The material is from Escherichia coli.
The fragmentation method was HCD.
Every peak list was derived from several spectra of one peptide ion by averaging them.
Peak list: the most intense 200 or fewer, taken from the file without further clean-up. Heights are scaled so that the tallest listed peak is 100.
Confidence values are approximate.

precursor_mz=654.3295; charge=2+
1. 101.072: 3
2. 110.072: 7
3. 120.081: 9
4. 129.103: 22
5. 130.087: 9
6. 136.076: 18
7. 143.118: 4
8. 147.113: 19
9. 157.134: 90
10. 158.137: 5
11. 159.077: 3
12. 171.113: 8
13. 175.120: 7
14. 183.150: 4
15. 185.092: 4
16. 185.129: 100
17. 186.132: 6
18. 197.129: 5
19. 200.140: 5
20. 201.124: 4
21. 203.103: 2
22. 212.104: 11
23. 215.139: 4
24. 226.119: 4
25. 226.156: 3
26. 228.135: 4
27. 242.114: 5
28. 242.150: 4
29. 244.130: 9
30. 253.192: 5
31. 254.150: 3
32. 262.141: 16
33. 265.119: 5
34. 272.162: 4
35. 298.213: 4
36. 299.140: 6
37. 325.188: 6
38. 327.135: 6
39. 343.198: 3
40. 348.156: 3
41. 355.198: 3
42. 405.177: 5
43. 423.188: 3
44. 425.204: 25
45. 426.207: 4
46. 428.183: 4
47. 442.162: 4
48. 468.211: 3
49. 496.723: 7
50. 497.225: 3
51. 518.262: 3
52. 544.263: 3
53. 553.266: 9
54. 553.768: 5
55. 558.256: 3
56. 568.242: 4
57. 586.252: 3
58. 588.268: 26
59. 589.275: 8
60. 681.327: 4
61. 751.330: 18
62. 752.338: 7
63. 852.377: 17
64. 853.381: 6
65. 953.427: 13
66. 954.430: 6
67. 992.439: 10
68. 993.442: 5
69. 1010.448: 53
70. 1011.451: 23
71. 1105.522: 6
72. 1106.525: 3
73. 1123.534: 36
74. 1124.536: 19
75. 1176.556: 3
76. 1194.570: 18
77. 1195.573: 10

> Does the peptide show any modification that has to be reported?
No, there is none to report.

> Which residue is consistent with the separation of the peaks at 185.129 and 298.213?
The peaks are 113.084 apart, matching leucine or isoleucine (L/I) with residue mass 113.084.

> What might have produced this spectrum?
IALGTTYYYDK, near certain, 99%

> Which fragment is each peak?
147.113 = y1, 262.141 = y2, 425.204 = y3, 588.268 = y4, 751.330 = y5, 852.377 = y6, 953.427 = y7, 1010.448 = y8, 1123.534 = y9, 1194.570 = y10, 185.129 = b2, 298.213 = b3, 129.103 = y1-H2O, 130.087 = y1-NH3, 244.130 = y2-H2O, 468.211 = y7-H2O++, 992.439 = y8-H2O, 496.723 = y8-H2O++, 1105.522 = y9-H2O, 553.266 = y9-H2O++, 1176.556 = y10-H2O, 157.134 = a2, 143.118 = internal LG-CO, 159.077 = internal GT, 171.113 = internal LG, 185.092 = internal TT-H2O, 203.103 = internal TT, 242.150 = internal ALG, 254.150 = internal LGT-H2O, 265.119 = internal TY, 272.162 = internal LGT, 299.140 = internal YY-CO, 327.135 = internal YY, 343.198 = internal ALGT, 423.188 = internal GTTY, 428.183 = internal TYY, 442.162 = internal YYD, 136.076 = immonium Y, 158.137 = a2 isotope, 186.132 = b2 isotope, 426.207 = y3 isotope, 497.225 = y8-H2O++ isotope, 553.768 = y9-H2O++ isotope, 589.275 = y4 isotope, 752.338 = y5 isotope, 853.381 = y6 isotope, 954.430 = y7 isotope, 993.442 = y8-H2O isotope, 1011.451 = y8 isotope, 1106.525 = y9-H2O isotope, 1124.536 = y9 isotope, 1195.573 = y10 isotope

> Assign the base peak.
The identity of the m/z 185.129 peak is b2: the first 2 residues (IA), charge 1+.